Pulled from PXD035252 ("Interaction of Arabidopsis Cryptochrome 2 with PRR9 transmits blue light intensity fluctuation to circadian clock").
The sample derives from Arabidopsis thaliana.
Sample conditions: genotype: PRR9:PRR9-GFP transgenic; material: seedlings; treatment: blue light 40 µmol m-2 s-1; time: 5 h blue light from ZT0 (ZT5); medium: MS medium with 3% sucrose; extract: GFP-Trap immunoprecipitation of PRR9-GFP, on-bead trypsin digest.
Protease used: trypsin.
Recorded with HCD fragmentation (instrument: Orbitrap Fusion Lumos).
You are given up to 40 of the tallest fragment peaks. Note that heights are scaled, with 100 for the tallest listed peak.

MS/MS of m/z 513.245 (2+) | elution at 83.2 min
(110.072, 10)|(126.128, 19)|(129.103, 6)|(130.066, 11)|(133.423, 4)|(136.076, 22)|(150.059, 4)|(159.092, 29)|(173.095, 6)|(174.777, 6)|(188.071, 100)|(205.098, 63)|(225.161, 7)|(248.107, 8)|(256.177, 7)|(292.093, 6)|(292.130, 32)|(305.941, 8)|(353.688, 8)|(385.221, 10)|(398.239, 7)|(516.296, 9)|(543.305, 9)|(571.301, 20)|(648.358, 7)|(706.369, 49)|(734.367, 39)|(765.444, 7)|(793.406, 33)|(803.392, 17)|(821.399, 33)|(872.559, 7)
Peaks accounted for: 205.098 [y1 +W] | 292.130 [y2 +S] | 256.177 [b2 +VR] | 385.221 [b3 +E] | 571.301 [b4 +W] | 734.367 [b5 +Y] | 821.399 [b6 +S] | 803.392 [b6-H2O] | 543.305 [a4] | 706.369 [a5] | 793.406 [a6] | 136.076 [imm Y] | 159.092 [imm W]
Assignment: VREWYSW
Confidence in the match: very strong, 98%
PTMs: none | Observed mass: 1024.475 Da